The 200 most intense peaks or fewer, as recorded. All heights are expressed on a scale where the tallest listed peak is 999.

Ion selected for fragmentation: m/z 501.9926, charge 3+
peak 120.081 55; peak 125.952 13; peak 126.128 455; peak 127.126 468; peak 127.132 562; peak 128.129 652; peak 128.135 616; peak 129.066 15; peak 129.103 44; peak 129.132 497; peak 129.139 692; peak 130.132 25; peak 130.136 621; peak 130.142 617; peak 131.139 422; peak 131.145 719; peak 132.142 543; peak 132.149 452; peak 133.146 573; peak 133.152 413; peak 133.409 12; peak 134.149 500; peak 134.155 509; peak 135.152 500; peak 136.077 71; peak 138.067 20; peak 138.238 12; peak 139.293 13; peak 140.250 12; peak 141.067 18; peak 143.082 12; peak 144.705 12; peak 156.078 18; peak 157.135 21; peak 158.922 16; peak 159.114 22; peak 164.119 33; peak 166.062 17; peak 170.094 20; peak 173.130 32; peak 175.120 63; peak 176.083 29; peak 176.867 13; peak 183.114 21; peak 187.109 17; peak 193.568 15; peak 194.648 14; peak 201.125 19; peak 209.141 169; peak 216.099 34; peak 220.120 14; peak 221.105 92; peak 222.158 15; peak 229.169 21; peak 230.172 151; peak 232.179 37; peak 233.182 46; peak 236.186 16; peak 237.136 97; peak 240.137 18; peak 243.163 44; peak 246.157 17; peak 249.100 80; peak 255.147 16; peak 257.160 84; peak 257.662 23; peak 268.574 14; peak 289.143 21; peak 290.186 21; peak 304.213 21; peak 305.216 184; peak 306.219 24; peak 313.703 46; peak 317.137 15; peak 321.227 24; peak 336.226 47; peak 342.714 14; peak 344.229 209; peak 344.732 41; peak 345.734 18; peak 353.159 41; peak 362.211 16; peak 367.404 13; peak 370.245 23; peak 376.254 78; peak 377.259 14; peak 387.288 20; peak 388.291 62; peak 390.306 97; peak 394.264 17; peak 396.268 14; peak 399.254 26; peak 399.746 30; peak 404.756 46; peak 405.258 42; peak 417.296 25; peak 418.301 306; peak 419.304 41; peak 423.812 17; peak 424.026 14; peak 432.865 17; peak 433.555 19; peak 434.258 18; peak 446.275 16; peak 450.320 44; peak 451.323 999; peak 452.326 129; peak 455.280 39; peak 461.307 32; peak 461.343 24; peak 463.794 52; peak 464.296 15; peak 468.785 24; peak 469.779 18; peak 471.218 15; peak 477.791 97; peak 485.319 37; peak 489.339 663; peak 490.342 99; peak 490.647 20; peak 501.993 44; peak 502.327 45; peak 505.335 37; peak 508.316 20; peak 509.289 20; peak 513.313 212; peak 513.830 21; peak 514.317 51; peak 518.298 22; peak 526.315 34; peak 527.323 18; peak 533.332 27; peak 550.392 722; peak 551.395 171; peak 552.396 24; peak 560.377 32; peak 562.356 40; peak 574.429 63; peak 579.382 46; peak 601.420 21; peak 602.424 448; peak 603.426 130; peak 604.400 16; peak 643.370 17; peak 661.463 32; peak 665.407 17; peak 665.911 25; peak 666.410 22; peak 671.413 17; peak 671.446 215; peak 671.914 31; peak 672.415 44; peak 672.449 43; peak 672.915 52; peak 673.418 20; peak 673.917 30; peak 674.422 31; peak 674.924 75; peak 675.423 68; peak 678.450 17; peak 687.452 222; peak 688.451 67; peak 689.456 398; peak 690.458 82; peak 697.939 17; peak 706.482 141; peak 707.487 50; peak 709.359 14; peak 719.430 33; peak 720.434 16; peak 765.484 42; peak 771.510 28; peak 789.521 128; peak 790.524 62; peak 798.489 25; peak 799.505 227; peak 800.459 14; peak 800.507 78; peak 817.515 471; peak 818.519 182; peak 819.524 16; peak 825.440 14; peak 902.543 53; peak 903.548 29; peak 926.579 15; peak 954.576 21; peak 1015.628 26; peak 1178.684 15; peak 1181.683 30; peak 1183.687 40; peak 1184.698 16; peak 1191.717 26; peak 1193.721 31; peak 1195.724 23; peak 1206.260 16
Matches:
  (+304.21)-LALSQHVK(+304.21) (99%)
Modifications: a TMTpro tag on the N-terminus and a TMTpro tag on K8 | Mass error: +8.6 ppm | Explained intensity: 82% | Order not shown by the fragments: none
Fragment assignments: 451.323 = y1 +K(+304.21); 550.392 = y2 +V; 687.452 = y3 +H; 344.229 = y3^2; 902.543 = y5 +SQ; 1015.628 = y6 +L; 508.316 = y6^2; 418.301 = b1 +(+304.21)-L; 489.339 = b2 +A; 602.424 = b3 +L; 689.456 = b4 +S; 817.515 = b5 +Q; 954.576 = b6 +H; 477.791 = b6^2; 798.489 = y4-17; 399.746 = y4-17^2; 671.446 = b4-18; 799.505 = b5-18; 468.785 = b6-18^2; 390.306 = a1; 461.343 = a2; 574.429 = a3; 661.463 = a4; 789.521 = a5; 926.579 = a6; 501.993 = parent^3; 173.130 = int(LS-28); 183.114 = int(LS-18); 201.125 = int(LS); 209.141 = int(HV-28); 216.099 = int(SQ); 237.136 = int(HV); 353.159 = int(SQH); 305.216 = cleaved tag; 126.128 = reporter; 127.126 = reporter; 127.132 = reporter; 128.129 = reporter; 128.135 = reporter; 129.132 = reporter; 129.139 = reporter; 130.132 = reporter; 130.136 = reporter; 130.142 = reporter; 131.139 = reporter; 131.145 = reporter; 132.142 = reporter; 132.149 = reporter; 133.146 = reporter; 133.152 = reporter; 134.149 = reporter; 134.155 = reporter; 135.152 = reporter; 306.219 = cleaved tag M+1; 344.732 = y3^2 M+1; 419.304 = b1 M+1; 452.326 = y1 M+1; 490.342 = b2 M+1; 502.327 = parent^3 M+1; 551.395 = y2 M+1; 552.396 = y2 M+2; 603.426 = b3 M+1; 672.449 = b4-18 M+1; 688.451 = y3 M+1; 690.458 = b4 M+1; 790.524 = a5 M+1; 800.507 = b5-18 M+1; 818.519 = b5 M+1; 819.524 = b5 M+2; 903.548 = y5 M+1

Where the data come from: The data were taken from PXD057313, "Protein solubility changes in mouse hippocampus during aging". Species: Mus musculus. Conditions of this sample: run type: fraction series; material: hippocampus; fraction: 20. Digestion was done with trypsin. Instrument and fragmentation method: Orbitrap Exploris 480, HCD.